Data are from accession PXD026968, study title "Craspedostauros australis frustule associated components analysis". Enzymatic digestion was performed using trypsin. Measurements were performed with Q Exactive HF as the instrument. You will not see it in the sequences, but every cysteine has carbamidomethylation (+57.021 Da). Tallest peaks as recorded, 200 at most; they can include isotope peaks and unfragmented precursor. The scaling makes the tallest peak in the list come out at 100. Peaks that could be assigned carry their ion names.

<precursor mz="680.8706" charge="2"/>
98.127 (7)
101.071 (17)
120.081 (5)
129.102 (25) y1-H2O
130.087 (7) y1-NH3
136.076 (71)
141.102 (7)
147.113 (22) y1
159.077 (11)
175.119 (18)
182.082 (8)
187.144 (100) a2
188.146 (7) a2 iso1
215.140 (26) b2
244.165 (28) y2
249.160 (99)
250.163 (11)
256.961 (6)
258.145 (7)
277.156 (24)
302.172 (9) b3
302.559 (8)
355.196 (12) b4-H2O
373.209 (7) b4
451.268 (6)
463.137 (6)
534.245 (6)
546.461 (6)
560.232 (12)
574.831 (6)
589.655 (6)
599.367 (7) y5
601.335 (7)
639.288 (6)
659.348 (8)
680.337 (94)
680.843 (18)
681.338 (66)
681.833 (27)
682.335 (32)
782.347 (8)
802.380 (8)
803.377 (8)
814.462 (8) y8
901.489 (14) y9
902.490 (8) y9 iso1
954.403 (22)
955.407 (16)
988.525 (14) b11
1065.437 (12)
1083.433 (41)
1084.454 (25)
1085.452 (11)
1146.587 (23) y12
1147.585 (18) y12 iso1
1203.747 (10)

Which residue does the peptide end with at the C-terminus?
Residue: lysine (K).

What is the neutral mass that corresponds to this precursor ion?
Subtract 1.00728 from the m/z and multiply the result by 2: 1359.727 Da.

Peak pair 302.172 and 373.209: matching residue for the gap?
That is a gap of 71.037, so it matches alanine (A) (residue mass 71.037).

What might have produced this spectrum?
* TLSASSGGTIIEPK	secure, 99%

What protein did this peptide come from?
Replication factor A C-terminal domain-containing protein (CAUS1442_LOCUS6311, A0A6T6FF70), residues 30 to 43.

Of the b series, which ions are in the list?
b2, b3, b4 and b11.

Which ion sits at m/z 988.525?
That peak, m/z 988.525, is b11: the first 11 residues (TLSASSGGTII), charge 1+.

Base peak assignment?
m/z 187.144 is assigned as a2, that is, the first 2 residues (TL), charge 1+, minus CO.